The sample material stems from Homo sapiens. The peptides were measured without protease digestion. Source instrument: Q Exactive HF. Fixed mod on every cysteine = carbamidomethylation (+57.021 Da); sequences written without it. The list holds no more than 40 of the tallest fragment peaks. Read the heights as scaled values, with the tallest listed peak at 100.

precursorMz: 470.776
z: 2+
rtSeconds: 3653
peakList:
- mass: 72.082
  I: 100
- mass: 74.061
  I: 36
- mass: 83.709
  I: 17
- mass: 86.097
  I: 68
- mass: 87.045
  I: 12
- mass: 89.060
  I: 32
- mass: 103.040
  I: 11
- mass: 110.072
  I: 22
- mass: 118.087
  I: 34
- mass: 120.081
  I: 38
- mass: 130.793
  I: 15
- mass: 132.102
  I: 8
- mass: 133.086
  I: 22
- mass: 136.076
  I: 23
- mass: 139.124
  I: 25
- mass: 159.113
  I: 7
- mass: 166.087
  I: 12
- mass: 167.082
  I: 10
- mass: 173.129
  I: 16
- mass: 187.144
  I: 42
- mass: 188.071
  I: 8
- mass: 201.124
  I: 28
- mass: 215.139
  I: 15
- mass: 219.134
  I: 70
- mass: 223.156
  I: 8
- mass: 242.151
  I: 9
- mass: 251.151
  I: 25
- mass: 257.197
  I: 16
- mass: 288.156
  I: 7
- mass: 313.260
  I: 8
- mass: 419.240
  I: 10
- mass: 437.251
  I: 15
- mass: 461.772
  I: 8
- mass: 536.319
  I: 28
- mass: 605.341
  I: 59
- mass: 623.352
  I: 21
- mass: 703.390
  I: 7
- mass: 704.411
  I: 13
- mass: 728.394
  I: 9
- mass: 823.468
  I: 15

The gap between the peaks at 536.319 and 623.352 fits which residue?
A residue mass of 87.032, that of serine (S), matches the observed gap of 87.033.

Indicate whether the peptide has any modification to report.
No reportable modification.

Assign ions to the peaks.
72.082 imm(V); 74.061 imm(T); 86.097 imm(L/I); 110.072 imm(H); 118.087 y1; 201.124 y2-H2O; 219.134 y2; 223.156 a2; 251.151 b2; 288.156 int(SVT); 419.240 b4-H2O; 437.251 b4; 461.772 precursor-H2O++; 536.319 b5; 605.341 b6-H2O; 623.352 b6; 704.411 b7-H2O; 823.468 b8

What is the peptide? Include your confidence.
- HLSVVSVTV (99%)